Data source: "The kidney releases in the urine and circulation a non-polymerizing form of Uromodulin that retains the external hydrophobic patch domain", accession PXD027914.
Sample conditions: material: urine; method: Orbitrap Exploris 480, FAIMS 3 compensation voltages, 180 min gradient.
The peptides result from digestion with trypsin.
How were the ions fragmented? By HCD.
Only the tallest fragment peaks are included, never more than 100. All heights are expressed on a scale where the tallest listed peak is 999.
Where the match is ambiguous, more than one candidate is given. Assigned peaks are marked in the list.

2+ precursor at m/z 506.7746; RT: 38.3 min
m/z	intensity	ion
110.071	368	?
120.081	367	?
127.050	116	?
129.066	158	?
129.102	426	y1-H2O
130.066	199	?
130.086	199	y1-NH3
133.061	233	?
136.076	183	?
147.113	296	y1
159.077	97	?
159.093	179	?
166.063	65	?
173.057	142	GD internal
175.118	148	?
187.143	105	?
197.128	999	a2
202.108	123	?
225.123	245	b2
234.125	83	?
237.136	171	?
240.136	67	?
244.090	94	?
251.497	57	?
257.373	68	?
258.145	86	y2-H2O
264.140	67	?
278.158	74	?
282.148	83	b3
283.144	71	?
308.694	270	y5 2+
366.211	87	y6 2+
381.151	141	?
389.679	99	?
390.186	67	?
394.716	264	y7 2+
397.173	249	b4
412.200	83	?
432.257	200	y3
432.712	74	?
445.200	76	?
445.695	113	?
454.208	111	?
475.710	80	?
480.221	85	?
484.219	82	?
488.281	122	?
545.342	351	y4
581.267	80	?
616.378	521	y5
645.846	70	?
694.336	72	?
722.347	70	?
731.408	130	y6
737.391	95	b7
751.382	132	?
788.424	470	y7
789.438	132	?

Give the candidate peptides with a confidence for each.
1. [Gln->pyro-Glu]-QIGDALREK - 99%

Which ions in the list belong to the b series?
b2, b3, b4 and b7.